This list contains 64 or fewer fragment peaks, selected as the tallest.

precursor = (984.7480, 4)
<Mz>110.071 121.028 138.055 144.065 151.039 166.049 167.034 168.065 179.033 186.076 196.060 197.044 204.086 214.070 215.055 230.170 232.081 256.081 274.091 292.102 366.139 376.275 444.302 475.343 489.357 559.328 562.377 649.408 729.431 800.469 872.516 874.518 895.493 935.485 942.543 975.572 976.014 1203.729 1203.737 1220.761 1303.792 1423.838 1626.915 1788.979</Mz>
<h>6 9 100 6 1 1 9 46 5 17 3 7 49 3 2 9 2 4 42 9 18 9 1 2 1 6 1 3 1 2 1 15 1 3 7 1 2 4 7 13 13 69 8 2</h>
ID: (tmt)-TIDLGAAAHYTGDK(tmt)AS(ph)PDQNASTHTPQSSVK(tmt) (confidence 0.40); else (tmt)-TIDLGAAAHY(ph)TGDK(tmt)ASPDQNASTHTPQSSVK(tmt) (confidence 0.15); else (tmt)-TIDLGAAAHYTGDK(tmt)ASPDQNAS(ph)THTPQSSVK(tmt) (confidence 0.10); else (tmt)-TIDLGAAAHYT(ph)GDK(tmt)ASPDQNASTHTPQSSVK(tmt) (confidence 0.10)
Same sequence; the site is what is uncertain.
What each peak is for the first candidate: immonium H = 110.07 | whole tag = 230.17 | y(1) = 376.28 | b(2) = 444.30 | y(2) = 475.34 | b(3) = 559.33 | y(3) = 562.38 | y(4) = 649.41 | b(5) = 729.43 | b(6) = 800.47 | y(6) = 874.52 | b(8) = 942.54 | y(7) = 975.57

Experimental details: This sample is of Homo sapiens origin. Sample details: strain: hiPSC-derived retinal pigment epithelium (from IMR-90 fibroblast iPSCs); material: cells. The peptides result from digestion with trypsin. The experiment used Q Exactive as its mass spectrometer. Fragment m/z values are singly charged equivalents where a charge could be assigned, and as recorded otherwise.